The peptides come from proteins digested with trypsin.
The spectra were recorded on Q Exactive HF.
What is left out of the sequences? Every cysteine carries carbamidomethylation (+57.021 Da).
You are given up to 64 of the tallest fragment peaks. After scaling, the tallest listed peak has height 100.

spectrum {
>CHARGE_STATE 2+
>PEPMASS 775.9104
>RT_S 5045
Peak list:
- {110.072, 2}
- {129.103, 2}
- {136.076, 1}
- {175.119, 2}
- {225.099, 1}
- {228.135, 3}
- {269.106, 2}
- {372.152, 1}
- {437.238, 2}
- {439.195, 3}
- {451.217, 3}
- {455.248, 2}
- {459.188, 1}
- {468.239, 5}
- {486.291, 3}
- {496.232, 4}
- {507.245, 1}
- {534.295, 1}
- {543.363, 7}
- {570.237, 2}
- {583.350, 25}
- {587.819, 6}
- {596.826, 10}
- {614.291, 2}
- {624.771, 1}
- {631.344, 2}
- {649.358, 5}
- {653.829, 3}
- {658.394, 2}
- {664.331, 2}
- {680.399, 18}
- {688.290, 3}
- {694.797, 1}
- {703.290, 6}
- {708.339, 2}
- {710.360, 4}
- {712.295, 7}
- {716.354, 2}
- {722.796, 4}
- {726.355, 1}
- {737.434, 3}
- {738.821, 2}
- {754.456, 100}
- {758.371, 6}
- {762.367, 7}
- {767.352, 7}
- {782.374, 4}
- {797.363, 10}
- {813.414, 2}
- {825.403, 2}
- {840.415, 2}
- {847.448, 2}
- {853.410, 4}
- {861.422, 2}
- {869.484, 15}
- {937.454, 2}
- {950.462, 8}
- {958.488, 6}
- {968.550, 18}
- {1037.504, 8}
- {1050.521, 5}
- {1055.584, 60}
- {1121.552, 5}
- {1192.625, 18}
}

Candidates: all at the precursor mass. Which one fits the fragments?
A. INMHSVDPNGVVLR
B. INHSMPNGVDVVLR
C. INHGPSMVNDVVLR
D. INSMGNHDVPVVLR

Choose A, INMHSVDPNGVVLR. b and y ion matches: 11 for A, 4 for B, 3 for C and 2 for D.

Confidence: firm, 99%
Fragment matches: y1 (175.12), y5 (543.36), y7 (754.46), y8 (869.48), y9 (968.55), y10 (1055.58), y11 (1192.63), y11 2+ (596.83), b2 (228.14), b4 (496.23), b7 (797.36), y7-NH3 (737.43), y11-H2O 2+ (587.82), y12-NH3 2+ (653.83), y13-H2O 2+ (710.36), b6-H2O (664.33), b8-NH3 2+ (439.20), a4 (468.24), int(HS) (225.10), int(MH) (269.11), immonium H (110.07)